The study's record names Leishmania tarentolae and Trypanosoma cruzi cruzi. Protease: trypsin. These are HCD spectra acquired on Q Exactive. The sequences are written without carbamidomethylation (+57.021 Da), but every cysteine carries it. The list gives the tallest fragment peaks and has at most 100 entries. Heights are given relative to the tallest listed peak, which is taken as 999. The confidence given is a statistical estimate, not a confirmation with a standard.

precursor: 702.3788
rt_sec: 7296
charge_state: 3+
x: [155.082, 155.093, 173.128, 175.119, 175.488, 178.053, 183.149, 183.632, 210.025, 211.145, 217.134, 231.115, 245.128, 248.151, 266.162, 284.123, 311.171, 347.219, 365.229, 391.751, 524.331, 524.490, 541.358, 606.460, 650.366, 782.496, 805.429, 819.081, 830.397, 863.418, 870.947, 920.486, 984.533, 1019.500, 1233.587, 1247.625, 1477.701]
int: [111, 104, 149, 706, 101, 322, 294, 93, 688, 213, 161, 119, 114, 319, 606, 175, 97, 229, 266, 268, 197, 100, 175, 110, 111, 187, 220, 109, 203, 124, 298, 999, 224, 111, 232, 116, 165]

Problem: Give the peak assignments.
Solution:
175.119	y1
183.149	internal LP-CO
211.145	internal LP
231.115	internal VM
248.151	b2-H2O
266.162	b2
347.219	b3-H2O
365.229	b3
391.751	y6++
524.331	y4-NH3
541.358	y4
650.366	y11++
782.496	y6
805.429	y13++
870.947	y14++
920.486	y15++
984.533	y16++

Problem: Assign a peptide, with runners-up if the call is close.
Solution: HKVMYFTMGIDQLPLRR
Confidence: high, 99%

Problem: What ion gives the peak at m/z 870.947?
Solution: m/z 870.947 represents y14++, namely the last 14 residues (MYFTMGIDQLPLRR), charge 2+.

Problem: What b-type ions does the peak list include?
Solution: b2 and b3.